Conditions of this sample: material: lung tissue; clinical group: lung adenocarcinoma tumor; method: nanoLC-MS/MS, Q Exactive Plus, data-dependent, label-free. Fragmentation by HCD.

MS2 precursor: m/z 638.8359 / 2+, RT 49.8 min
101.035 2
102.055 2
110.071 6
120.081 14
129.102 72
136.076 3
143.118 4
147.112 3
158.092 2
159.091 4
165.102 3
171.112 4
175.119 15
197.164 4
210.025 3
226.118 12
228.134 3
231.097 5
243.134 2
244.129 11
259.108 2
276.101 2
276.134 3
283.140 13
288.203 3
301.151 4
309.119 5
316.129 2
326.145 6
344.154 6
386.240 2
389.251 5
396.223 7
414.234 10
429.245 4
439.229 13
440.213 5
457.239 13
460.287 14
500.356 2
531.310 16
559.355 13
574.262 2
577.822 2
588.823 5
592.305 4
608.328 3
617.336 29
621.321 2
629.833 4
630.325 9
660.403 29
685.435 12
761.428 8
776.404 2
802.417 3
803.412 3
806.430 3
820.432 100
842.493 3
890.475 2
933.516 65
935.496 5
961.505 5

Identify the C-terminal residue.
Arginine (R).

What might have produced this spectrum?
[Carbamyl]-GDKLC[Carbamidomethyl]TVATLR
Posterior probability: 99%
Competing matches: none in contention

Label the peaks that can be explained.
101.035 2 b1
102.055 2 ?
110.071 6 ?
120.081 14 ?
129.102 72 ?
136.076 3 ?
143.118 4 int VA-28
147.112 3 ?
158.092 2 y1-17
159.091 4 ?
165.102 3 ?
171.112 4 int VA
175.119 15 y1
197.164 4 ?
210.025 3 ?
226.118 12 ?
228.134 3 ?
231.097 5 ?
243.134 2 ?
244.129 11 int DK
259.108 2 ?
276.101 2 ?
276.134 3 ?
283.140 13 ?
288.203 3 y2
301.151 4 ?
309.119 5 ?
316.129 2 ?
326.145 6 b3-18
344.154 6 b3
386.240 2 ?
389.251 5 y3
396.223 7 ?
414.234 10 ?
429.245 4 a4
439.229 13 b4-18
440.213 5 b4-17
457.239 13 b4
460.287 14 y4
500.356 2 ?
531.310 16 y9(2+)
559.355 13 y5
574.262 2 ?
577.822 2 ?
588.823 5 y10(2+)
592.305 4 ?
608.328 3 ?
617.336 29 ?
621.321 2 ?
629.833 4 parent-18(2+)
630.325 9 parent-17(2+)
660.403 29 y6
685.435 12 ?
761.428 8 ?
776.404 2 ?
802.417 3 y7-18
803.412 3 y7-17
806.430 3 ?
820.432 100 y7
842.493 3 ?
890.475 2 ?
933.516 65 y8
935.496 5 ?
961.505 5 ?

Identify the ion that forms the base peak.
Ion y7 is the peak at m/z 820.432: the last 7 residues (CTVATLR), charge 1+.

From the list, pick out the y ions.
y1, y2, y3, y4, y5, y6, y7, y8, y9 and y10.

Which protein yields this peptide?
Albumin (ALB, P02768), residues 95 to 105.